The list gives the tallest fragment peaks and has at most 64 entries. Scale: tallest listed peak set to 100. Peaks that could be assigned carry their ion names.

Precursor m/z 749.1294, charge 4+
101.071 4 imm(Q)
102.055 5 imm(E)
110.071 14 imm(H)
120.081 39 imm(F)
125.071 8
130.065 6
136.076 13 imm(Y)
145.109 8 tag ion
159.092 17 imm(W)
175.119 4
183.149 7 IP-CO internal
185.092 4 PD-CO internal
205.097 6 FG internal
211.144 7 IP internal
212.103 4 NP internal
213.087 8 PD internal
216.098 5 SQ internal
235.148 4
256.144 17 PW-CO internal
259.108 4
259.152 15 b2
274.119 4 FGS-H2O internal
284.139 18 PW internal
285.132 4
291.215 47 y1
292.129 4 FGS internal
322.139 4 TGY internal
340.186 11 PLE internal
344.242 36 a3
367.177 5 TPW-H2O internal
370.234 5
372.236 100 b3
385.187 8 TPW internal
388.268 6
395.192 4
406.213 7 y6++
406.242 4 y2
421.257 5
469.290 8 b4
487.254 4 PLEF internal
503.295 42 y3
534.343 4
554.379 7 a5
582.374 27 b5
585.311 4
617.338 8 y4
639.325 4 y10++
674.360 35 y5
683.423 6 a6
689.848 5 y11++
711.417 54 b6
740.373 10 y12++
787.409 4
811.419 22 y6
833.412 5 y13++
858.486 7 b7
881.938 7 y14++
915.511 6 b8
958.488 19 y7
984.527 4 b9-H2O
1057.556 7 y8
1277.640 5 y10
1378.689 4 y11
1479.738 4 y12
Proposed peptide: (itraq4)-GGIPLEFGSQTPWTTGYVFHGNPDK(itraq4)
Est. probability: 0.99
Modified residues: an iTRAQ 4-plex tag on the N-terminus and an iTRAQ 4-plex tag on K25
Cleavages seen: 20 of 24
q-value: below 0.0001
From protein: DnaJ homolog subfamily B member 13 (Dnajb13, Q80Y75)
Position in protein: 74-98
Order taken from the database: G1-G2, S9-T11, G16-Y17

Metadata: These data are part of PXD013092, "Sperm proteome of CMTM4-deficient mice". The sample is from Mus musculus. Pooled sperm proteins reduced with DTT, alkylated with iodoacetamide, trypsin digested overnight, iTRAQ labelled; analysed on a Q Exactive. Sample conditions: material: sperm; itraq mix: Cmtm4 knockout and wild type. Peptides were produced with trypsin as the protease. The mass spectrometer used for acquisition was Q Exactive.